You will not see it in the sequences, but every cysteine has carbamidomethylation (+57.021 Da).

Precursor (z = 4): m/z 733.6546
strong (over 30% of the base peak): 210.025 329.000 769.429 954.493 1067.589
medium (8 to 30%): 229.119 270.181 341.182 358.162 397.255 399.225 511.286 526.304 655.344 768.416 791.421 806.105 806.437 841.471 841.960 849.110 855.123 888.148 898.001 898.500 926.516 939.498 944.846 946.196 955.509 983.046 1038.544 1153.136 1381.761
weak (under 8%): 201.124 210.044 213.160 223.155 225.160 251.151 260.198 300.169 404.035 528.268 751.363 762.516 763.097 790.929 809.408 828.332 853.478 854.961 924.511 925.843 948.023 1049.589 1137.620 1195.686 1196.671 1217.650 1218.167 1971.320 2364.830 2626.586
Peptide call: VGIVEEPDKAVLTQAWKLWIEEHIK
Probability: 0.99
Not ruled out: nothing close
Elemental formula: C137H215N33O38
Theoretical neutral mass: 2930.5906 Da
Error: -0.4 ppm
Bond coverage: 20 of 24
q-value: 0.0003
Observed mass: 2930.589 Da
Interpreted peaks:
internal VE-CO	201.124
internal IV	213.160
internal HI-CO	223.155
internal VE	229.119
internal HI	251.151
y2	260.198
b3	270.181
internal LW	300.169
internal PDK	341.182
internal VEE	358.162
y3	397.255
internal GIVE	399.225
internal PDKAV	511.286
y4	526.304
y5	655.344
y6	768.416
y12^2	790.929
y13^2	841.471
y21^3	855.123
y22^3	888.148
y14^2	898.001
y14^2 13C	898.500
b17-NH3^2	924.511
y23^3	925.843
y24^3	944.846
y7	954.493
y16^2	983.046
b10	1038.544
y8-H2O	1049.589
y8	1067.589
b11	1137.620
y19^2	1153.136
y9	1195.686
y20^2	1217.650
y10	1381.761

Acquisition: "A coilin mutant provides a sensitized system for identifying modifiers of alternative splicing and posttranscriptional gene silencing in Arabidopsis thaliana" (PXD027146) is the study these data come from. This one is from Arabidopsis thaliana. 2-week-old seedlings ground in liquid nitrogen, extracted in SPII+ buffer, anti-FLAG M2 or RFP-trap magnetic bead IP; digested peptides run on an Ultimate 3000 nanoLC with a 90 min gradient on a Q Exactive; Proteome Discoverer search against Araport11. Sample details: strain: Col-0; material: seedlings; time: 2 weeks old. Protease: trypsin. The instrument was Q Exactive, and the fragmentation method was HCD.